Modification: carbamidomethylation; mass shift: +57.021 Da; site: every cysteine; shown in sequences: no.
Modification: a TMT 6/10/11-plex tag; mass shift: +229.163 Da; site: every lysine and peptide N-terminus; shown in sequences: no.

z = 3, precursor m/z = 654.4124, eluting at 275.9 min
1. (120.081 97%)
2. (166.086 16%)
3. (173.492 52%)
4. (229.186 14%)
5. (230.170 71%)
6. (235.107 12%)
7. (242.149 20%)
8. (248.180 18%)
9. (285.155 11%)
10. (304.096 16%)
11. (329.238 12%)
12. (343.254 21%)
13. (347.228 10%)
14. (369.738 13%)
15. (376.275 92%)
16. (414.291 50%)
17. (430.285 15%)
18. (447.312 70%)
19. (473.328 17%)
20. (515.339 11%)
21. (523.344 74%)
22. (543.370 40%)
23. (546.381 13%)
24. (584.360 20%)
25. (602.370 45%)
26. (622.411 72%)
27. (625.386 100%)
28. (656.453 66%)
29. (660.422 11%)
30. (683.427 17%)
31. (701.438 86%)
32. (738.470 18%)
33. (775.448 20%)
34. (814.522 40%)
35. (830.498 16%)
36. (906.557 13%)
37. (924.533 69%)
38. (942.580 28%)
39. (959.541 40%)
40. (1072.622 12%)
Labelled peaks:
376.275: y1+ +K
523.344: y2+ +F
622.411: y3+ +V
906.557: y6+ +GNI
329.238: b1+ +V
515.339: b3+ +VS
602.370: b4+ +S
701.438: b5+ +V
814.522: b6+ +L
942.580: b7+ +Q
584.360: b4-H2O+
683.427: b5-H2O+
242.149: internal LQ
285.155: internal LGN
120.081: immonium F
230.170: whole tag
Call: VVSSVLQLGNIVFK
Match confidence: near certain, 99%
Could also be: none
Molecular formula: C86[13C]8H159N19[15N]2O23; Calculated mass: 1960.2127 Da; Mass error: +1.4 ppm; Bond coverage: 10 of 13; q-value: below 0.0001; Observed mass: 1960.215 Da; Residues whose order the peaks leave open: V2-S3, G9-I11

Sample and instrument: The sample was taken from Sus scrofa domesticus. Recorded for this sample: strain: Large White; material: myocardial tissue. Digestion protease: trypsin. Spectra from Orbitrap Fusion, fragmentation method HCD.